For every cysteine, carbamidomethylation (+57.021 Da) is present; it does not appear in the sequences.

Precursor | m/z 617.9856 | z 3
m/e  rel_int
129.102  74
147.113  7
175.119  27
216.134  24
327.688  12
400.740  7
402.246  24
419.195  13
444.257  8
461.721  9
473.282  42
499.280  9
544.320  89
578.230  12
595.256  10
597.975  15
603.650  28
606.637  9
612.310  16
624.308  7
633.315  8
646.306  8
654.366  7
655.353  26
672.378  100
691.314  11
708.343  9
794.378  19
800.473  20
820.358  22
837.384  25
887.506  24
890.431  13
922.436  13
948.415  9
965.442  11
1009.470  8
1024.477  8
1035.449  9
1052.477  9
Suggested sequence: [Carbamyl]-HREELEQSKQAAGGLR
Confidence: very strong, 99%
Mods: carbamylation on the N-terminus
Calculated mass: 1850.9347 Da
Precursor mass error: +0.1 ppm
Intensity explained: 71%
Bonds covered: 10 of 15
Protein match: Nuclear mitotic apparatus protein 1 (NUMA1, Q14980)
Species: Homo sapiens
Residues whose order the peaks leave open: H1-E4, G13-L15
Identified fragments: {"175.119": "y1", "216.134": "SK internal", "400.740": "y8(2+)", "402.246": "y4", "419.195": "b6(2+)", "444.257": "y9(2+)", "473.282": "y5", "499.280": "y10-18(2+)", "544.320": "y6", "578.230": "b4-17", "595.256": "b4", "612.310": "parent-17(3+)", "646.306": "b10-17(2+)", "655.353": "y7-17", "672.378": "y7", "691.314": "b5-17", "708.343": "b5", "800.473": "y8", "820.358": "b6-17", "837.384": "b6", "887.506": "y9", "948.415": "b7-17", "965.442": "b7", "1024.477": "a8", "1035.449": "b8-17", "1052.477": "b8"}

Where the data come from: Organism(s): Homo sapiens. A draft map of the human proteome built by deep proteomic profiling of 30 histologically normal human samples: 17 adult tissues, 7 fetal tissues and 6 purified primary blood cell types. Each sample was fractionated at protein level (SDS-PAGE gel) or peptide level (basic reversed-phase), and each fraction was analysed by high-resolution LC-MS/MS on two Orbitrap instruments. Sample details: clinical group: histologically normal; time: adult; material: natural killer cells; extract: basic reversed-phase peptide fractionation; method: basic reversed-phase fractionation, LTQ Orbitrap Elite; fraction: 16. Proteins were cut into peptides with trypsin. Method used for fragmentation: HCD.